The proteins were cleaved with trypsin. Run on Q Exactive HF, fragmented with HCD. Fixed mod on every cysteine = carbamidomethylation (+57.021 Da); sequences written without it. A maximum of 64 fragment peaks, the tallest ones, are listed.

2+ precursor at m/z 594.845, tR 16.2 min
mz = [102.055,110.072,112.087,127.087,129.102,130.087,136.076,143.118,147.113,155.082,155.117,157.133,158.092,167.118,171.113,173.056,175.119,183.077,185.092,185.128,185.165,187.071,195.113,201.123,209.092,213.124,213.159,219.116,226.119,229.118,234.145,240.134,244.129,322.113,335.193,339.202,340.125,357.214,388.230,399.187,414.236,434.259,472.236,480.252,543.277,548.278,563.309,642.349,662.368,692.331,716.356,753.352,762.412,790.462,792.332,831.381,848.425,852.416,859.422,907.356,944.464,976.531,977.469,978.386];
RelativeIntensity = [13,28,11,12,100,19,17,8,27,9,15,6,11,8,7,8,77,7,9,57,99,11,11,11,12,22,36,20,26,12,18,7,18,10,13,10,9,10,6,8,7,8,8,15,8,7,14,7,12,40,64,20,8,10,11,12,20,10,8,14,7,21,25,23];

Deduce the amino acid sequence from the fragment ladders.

The precursor appears at m/z 594.845 with charge 2+; its neutral mass is 1187.675 Da.

Series: y; read from: C-terminus; start: water plus a proton (19.018):
y1 147.113: +128.095 = K
y2 234.145: +87.032 = S
y3 335.193: +101.048 = T
y4 434.259: +99.066 = V
y5 563.309: +129.050 = E
y6 662.368: +99.059 = V
y7 790.462: +128.094 = K
y? 976.531: +186.069 = maybe W, or A + D, or E + G; order not shown
Difference between MH+ and the last y ion: 212.15 = maybe L/I + V; order not shown

Partial sequence: <gap 212.15><gap 186.069>KVEVTSK.

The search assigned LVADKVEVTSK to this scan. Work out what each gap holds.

- LV: calculated 212.152, observed 212.15
- AD: calculated 186.064, observed 186.069
Peptide mass: 1187.676 Da (calculated).

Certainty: 99%
Fragment annotation:
147.113: y1
234.145: y2
335.193: y3
434.259: y4
563.309: y5
662.368: y6
790.462: y7
976.531: y9
213.159: b2
129.102: y1-H2O
130.087: y1-NH3
480.252: y9-NH3^2
185.165: a2
339.202: internal KVE-H2O
357.214: internal KVE
414.236: internal VADK
472.236: internal DKVE
102.055: imm. E